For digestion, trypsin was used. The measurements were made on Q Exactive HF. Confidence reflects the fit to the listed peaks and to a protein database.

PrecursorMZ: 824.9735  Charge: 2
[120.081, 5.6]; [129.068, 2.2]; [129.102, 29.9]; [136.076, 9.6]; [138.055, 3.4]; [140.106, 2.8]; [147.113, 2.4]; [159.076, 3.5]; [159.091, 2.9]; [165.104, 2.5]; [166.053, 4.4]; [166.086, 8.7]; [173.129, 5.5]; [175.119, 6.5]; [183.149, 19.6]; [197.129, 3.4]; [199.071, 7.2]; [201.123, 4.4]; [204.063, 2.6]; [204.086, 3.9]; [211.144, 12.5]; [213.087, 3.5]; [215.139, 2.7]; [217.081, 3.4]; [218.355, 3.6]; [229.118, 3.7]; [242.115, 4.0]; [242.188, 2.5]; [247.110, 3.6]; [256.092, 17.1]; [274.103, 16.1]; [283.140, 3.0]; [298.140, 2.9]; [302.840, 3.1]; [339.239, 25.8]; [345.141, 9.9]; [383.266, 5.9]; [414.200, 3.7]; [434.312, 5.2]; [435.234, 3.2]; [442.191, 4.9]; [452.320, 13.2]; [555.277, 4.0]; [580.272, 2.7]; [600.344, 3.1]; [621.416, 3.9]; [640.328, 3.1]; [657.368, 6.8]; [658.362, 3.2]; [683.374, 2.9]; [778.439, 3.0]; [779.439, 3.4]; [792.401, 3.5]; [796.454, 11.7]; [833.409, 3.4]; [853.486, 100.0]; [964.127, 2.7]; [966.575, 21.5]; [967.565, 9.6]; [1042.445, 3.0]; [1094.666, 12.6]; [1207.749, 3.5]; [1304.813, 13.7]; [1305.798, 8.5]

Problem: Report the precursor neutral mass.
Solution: With 1.00728 as the proton mass, (m/z − 1.00728) × 2 = 1647.932 Da.

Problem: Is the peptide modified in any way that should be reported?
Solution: No, none to report.

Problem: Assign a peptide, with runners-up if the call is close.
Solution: DTGAPIKIPVGPGTLGR
Confidence: confident

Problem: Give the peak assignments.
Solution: 159.076 (TG internal) | 175.119 (y1+) | 183.149 (PI-CO internal) | 197.129 (PV internal) | 199.071 (b2-H2O+) | 211.144 (PI internal) | 215.139 (TL internal) | 217.081 (b2+) | 242.188 (IK internal) | 256.092 (b3-H2O+) | 274.103 (b3+) | 339.239 (PIK internal) | 345.141 (b4+) | 414.200 (a5+) | 442.191 (b5+) | 452.320 (PIKI internal) | 555.277 (b6+) | 600.344 (y6+) | 657.368 (y7+) | 683.374 (b7+) | 778.439 (b8-H2O+) | 796.454 (b8+) | 853.486 (y9+) | 966.575 (y10+) | 1094.666 (y11+) | 1207.749 (y12+) | 1304.813 (y13+)

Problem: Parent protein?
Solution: ATP synthase subunit beta (AFUA_5G10550, Q4WV25, Aspergillus fumigatus), residues 116 to 132.

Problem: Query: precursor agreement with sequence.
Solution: Theory gives m/z 824.9727; the error is then +1.0 ppm.